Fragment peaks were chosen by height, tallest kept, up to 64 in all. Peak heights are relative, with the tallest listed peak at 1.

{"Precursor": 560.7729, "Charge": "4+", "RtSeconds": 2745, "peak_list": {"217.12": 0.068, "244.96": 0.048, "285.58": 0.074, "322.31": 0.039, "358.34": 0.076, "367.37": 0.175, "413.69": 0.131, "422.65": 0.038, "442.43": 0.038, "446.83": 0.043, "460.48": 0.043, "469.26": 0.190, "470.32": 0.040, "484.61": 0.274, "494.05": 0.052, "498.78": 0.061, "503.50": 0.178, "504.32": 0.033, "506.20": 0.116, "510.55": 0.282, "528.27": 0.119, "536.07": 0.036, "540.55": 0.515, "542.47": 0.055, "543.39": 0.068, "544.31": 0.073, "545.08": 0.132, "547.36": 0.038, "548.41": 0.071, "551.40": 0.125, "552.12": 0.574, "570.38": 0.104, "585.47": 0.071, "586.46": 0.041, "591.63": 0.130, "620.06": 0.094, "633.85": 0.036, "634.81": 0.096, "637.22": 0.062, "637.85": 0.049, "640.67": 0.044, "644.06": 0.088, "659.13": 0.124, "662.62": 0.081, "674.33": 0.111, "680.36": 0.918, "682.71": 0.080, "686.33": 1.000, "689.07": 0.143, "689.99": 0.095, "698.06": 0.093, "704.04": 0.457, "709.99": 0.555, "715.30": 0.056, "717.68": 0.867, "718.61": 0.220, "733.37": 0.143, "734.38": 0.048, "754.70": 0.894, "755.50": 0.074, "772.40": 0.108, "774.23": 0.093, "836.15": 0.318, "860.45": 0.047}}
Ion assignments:
686.33,y18+++
754.70,b15++
709.99,y19+++
836.15,b16++
469.26,y3
503.50,b15+++
367.37,y5++
733.37,y5
591.63,b17+++
772.40,b8
570.38,y4
715.30,y5-H2O
734.38,y5 M+1
470.32,y3 M+1
322.31,y2
Proposed peptides:
1) IAGASEKDIVHSGLEYTM[Oxidation]M[Oxidation]R (0.99)
Mods: oxidation on M18 and oxidation on M19
Elemental formula: C94H154N26O33S2
Precursor mass error: +0.5 ppm
Backbone bonds with an ion: 7 of 19
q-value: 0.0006
Residues the ladder does not order: G3-D8, I9-E15, M19-R20

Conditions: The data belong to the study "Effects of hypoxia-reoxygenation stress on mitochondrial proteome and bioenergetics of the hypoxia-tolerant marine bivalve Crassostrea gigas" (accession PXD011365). The sample was prepared from Magallana gigas. Sample conditions: material: gill mitochondria. For digestion, trypsin was used. Peptides were fragmented with CID. Fragments were measured at unit resolution, so match them within 0.5 m/z.